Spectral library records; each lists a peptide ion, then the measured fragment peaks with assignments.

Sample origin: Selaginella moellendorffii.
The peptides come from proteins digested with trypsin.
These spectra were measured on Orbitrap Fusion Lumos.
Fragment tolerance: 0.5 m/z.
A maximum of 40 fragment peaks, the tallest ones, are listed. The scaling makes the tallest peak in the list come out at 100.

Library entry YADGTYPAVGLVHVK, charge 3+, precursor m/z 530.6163
'207.20' '5' <a2>
'235.17' '7' <b2>
'350.23' '2' <b3>
'442.43' '6'
'460.49' '5' <y9^2>
'482.51' '2' <y4>
'509.60' '2'
'512.54' '13'
'513.44' '4'
'514.62' '2'
'519.12' '7'
'521.54' '11'
'522.57' '6'
'524.69' '3'
'542.07' '5' <y10^2>
'592.61' '2' <y11^2>
'618.47' '11'
'619.44' '6'
'621.12' '17' <y12^2>
'622.25' '2'
'652.59' '8' <y6>
'653.62' '5'
'669.79' '12' <y13-18^2>
'670.69' '3'
'673.68' '3'
'674.76' '4'
'678.72' '100' <y13^2>
'679.65' '18'
'704.84' '3'
'714.24' '19' <y14^2>
'715.13' '6'
'723.36' '2'
'732.60' '4'
'746.60' '2'
'751.72' '2' <y7>
'833.61' '4'
'839.60' '4' <b8>
'861.70' '8'
'919.79' '4' <y9>
'920.69' '3' <y9 13C>
Assignment confidence: secure

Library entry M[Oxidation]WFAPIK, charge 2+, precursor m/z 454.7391
'306.21' '15' <a2>
'334.25' '12' <b2>
'357.33' '12' <y3>
'403.42' '8'
'413.71' '8'
'416.68' '12'
'423.02' '100'
'425.18' '9'
'428.50' '16' <y4>
'432.43' '10'
'433.69' '10'
'436.35' '10'
'437.39' '16'
'438.48' '7'
'439.38' '17'
'442.30' '10'
'443.12' '11'
'445.05' '60'
'446.01' '66' <prec-18^2>
'446.86' '9'
'448.28' '19'
'481.08' '17'
'525.71' '10'
'529.03' '7'
'532.38' '18'
'552.30' '9' <b4>
'564.58' '22'
'565.58' '8'
'567.48' '7'
'569.62' '7'
'575.50' '45' <y5>
'576.41' '17' <y5 13C>
'596.64' '21'
'597.39' '7'
'601.57' '11'
'649.64' '9'
'680.60' '8'
'719.61' '14'
'761.61' '9' <y6>
'762.52' '11' <b6>
Assignment confidence: secure